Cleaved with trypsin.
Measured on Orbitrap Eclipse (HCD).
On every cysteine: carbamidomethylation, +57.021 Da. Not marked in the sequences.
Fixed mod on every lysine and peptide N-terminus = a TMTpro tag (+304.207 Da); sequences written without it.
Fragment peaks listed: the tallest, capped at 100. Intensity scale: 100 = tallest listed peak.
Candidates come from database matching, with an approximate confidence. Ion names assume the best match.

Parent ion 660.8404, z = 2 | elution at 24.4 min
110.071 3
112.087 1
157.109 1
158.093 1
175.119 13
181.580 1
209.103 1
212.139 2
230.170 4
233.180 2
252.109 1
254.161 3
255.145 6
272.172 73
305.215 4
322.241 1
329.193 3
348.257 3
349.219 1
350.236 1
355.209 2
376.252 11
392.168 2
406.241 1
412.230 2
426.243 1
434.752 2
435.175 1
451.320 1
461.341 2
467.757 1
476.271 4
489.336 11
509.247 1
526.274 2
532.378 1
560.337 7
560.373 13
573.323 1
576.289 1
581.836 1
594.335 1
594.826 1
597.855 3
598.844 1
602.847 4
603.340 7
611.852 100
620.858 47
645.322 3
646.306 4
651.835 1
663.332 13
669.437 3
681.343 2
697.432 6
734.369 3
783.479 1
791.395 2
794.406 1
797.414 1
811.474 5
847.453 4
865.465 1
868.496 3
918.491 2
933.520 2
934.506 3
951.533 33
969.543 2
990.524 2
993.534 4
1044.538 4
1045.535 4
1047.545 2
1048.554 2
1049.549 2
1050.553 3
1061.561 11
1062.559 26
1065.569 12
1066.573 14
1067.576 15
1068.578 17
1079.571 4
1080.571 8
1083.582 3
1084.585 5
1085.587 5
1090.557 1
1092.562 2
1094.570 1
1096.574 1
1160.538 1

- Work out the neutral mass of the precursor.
  Mass (neutral) 1319.666 Da, computed as (m/z − 1.00728) × 2.

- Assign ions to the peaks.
  611.85	precursor-H3PO4++
272.17	y2
951.53	b7-H3PO4
560.37	b3
175.12	y1
663.33	y6-H3PO4
376.25	b1
489.34	b2
697.43	b4
255.15	y2-NH3
811.47	b5
305.22	cleaved tag
847.45	y8-H3PO4
476.27	b7-H3PO4++
348.26	a1
669.44	a4
254.16	y2-H2O
110.07	immonium H
734.37	y7-H3PO4
868.50	b6
355.21	y3-H3PO4
412.23	y4-H3PO4
461.34	a2
526.27	y5-H3PO4
434.75	b6++
651.84	precursor-H2O++
406.24	b5++
158.09	y1-NH3
783.48	a5
112.09	immonium R-NH3
532.38	a3
252.11	internal HN
209.10	internal AH
349.22	b4++
435.18	y3-H2O
157.11	y1-H2O
426.24	b6-NH3++

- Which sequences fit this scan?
  ALAHNGT[+79.9663]PR 99%

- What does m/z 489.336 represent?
  What appears at m/z 489.336 is b2, namely the first 2 residues (AL), charge 1+.